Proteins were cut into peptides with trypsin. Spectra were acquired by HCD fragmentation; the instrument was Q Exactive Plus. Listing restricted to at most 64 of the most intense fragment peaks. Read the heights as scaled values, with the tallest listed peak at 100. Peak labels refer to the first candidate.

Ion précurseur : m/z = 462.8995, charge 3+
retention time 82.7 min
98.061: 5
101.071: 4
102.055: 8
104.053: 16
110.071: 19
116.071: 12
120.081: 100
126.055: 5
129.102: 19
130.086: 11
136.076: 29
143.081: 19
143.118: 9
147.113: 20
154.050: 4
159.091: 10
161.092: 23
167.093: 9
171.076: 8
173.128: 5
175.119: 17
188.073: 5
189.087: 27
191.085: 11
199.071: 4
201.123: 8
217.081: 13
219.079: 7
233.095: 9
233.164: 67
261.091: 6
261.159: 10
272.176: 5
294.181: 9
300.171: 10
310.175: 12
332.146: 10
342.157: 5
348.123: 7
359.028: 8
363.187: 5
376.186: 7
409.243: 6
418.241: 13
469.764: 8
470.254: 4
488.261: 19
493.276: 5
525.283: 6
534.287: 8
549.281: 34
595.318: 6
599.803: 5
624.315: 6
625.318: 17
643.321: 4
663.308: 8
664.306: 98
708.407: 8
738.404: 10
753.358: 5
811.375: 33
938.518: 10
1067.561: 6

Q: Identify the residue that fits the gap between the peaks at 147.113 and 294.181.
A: Subtraction gives 147.068, which matches the residue mass of phenylalanine (F) (147.068).

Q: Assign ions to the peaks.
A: 102.055 E immonium; 104.053 M immonium; 110.071 H immonium; 120.081 F immonium; 129.102 y_1-H2O; 130.086 y_1-NH3; 147.113 y_1; 161.092 a_2; 171.076 b_2-H2O; 189.087 b_2; 294.181 y_2; 348.123 internal SME; 469.764 y_7^2; 488.261 y_3; 525.283 y_8-H2O^2; 534.287 y_8^2; 599.803 y_9^2; 625.318 y_4; 643.321 y_10^2; 738.404 y_5; 938.518 y_7; 1067.561 y_8

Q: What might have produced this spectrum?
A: TSMESLIHH[Carbamidomethyl]FK
Chance of being right: 0.90
Close rivals: none

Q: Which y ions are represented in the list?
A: y1, y2, y3, y4, y5, y7, y8, y9 and y10.

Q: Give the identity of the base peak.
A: Peak at m/z 120.081, assigned F immonium: the immonium ion of phenylalanine.

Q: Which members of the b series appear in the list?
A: b2.